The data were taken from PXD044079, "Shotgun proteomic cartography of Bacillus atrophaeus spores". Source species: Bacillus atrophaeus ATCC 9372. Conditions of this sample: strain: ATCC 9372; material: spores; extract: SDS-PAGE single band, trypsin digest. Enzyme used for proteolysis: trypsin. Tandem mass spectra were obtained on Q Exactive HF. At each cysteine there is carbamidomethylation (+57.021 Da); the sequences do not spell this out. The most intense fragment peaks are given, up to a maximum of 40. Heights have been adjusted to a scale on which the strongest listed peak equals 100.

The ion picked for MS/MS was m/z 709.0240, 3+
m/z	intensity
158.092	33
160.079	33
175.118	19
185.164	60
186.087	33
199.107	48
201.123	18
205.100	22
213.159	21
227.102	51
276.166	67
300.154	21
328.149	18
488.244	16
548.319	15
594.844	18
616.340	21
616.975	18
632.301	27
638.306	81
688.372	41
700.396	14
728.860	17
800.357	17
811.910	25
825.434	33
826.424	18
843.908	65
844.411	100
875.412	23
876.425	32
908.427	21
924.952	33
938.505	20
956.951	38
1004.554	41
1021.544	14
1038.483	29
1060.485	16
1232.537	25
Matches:
  IVPETEEEIM(+15.99)LHNTAVQR [90%]
Modified residues: oxidation on M10 | Elemental formula: C90H149N25O32S | Error: -0.9 ppm | Intensity explained: 53% | Bond coverage: 8 of 17 | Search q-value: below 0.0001 | Protein match: YkhA (BATR1942_04200, A0ABN3Z8I7) | Residues whose order the peaks leave open: I1-V2, T5-E6, E7-M10, N13-Q17
Peak labels:
158.092	33	y1-17
160.079	33	?
175.118	19	y1
185.164	60	a2
186.087	33	?
199.107	48	?
201.123	18	?
205.100	22	?
213.159	21	b2
227.102	51	?
276.166	67	?
300.154	21	?
328.149	18	PET internal
488.244	16	?
548.319	15	?
594.844	18	?
616.340	21	?
616.975	18	?
632.301	27	?
638.306	81	y16(3+)
688.372	41	y6
700.396	14	?
728.860	17	y12(2+)
800.357	17	?
811.910	25	y14-64(2+)
825.434	33	y7
826.424	18	?
843.908	65	y14(2+)
844.411	100	y14(2+)+i
875.412	23	?
876.425	32	y15-64(2+)
908.427	21	y15(2+)
924.952	33	y16-64(2+)
938.505	20	y8
956.951	38	y16(2+)
1004.554	41	?
1021.544	14	y9-64
1038.483	29	?
1060.485	16	?
1232.537	25	?